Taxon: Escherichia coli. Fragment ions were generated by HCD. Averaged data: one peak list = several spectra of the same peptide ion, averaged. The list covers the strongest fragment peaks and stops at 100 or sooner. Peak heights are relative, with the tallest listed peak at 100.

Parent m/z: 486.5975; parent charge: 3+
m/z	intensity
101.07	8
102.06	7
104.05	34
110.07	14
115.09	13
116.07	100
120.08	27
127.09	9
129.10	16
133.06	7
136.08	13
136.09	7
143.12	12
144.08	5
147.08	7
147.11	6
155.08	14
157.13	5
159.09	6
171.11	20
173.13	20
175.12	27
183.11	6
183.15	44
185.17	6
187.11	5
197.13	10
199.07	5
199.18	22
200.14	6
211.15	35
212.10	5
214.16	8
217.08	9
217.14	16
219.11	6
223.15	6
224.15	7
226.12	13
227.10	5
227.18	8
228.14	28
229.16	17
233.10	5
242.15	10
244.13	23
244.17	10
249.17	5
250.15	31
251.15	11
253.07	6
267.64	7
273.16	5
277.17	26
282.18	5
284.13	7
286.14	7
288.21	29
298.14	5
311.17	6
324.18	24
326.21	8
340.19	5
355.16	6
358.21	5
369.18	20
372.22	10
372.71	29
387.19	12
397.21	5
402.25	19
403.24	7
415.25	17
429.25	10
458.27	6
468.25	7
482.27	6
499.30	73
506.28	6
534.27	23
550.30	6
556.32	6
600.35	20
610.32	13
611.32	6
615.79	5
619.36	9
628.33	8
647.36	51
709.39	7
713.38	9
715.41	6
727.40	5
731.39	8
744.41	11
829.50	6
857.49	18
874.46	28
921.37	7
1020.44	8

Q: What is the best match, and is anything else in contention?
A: QLSIADVMTPGGIR (prob. 0.99)

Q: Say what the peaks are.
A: 175.12 -> y1 | 288.21 -> y2 | 402.25 -> y4 | 499.30 -> y5 | 250.15 -> y5^2 | 600.35 -> y6 | 731.39 -> y7 | 242.15 -> b2 | 628.33 -> b6 | 727.40 -> b7 | 482.27 -> y5-NH3 | 713.38 -> y7-H2O | 311.17 -> b3-H2O | 610.32 -> b6-H2O | 709.39 -> b7-H2O | 101.07 -> a1 | 214.16 -> a2 | 212.10 -> int(PGG) | 228.14 -> int(GGI) | 286.14 -> int(ADV) | 387.19 -> int(SIAD) | 104.05 -> immonium M | 611.32 -> b6-H2O isotope

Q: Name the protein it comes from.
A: Arabinose 5-phosphate isomerase KdsD (kdsD, P45395), residues 270 to 283.

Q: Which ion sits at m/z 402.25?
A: m/z 402.25, ion y4, the last 4 residues (GGIR), charge 1+.

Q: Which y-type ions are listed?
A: y1, y2, y4, y5, y6 and y7.